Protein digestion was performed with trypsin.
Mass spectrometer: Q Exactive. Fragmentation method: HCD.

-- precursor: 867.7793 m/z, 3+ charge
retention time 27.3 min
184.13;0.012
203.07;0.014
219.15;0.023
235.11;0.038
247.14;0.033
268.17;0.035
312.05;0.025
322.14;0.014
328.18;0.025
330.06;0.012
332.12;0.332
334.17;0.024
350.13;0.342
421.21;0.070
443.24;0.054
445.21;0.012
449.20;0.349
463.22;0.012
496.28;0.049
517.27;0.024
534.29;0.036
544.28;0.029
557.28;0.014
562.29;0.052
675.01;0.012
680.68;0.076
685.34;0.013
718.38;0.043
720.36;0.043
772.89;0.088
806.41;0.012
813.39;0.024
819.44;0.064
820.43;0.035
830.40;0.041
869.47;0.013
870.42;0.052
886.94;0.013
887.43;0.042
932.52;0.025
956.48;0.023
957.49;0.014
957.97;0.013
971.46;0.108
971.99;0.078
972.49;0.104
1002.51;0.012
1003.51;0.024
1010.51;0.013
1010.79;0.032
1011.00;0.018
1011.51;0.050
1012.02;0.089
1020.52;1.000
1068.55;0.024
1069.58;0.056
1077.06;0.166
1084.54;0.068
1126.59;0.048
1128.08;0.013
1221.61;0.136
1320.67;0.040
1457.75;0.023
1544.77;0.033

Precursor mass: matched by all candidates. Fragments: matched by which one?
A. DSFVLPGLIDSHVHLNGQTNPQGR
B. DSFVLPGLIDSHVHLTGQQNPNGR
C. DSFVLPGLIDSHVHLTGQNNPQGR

Best fit: B
The b and y ion matches total 17 for A, 22 for B and 20 for C.

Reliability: near certain
Labelled peaks: 203.07 = b2, 219.15 = int(FV-CO), 235.11 = int(SF), 247.14 = int(FV), 268.17 = int(LPG), 322.14 = a3, 332.12 = b3-H2O, 334.17 = int(SFV), 350.13 = b3, 421.21 = a4, 443.24 = y4, 449.20 = b4, 496.28 = int(PGLID), 534.29 = a5, 544.28 = b5-H2O, 557.28 = y5, 562.29 = b5, 685.34 = y6, 720.36 = y13-H2O^2, 772.89 = y14^2, 813.39 = y7, 830.40 = y15^2, 870.42 = y8, 886.94 = y16^2, 971.46 = y9, 971.99 = y18^2, 972.49 = y18^2 M+1, 1011.51 = y19-H2O^2, 1012.02 = y19-NH3^2, 1020.52 = y19^2, 1068.55 = y20-NH3^2, 1077.06 = y20^2, 1084.54 = y10, 1126.59 = y21^2, 1221.61 = y11, 1320.67 = y12, 1457.75 = y13, 1544.77 = y14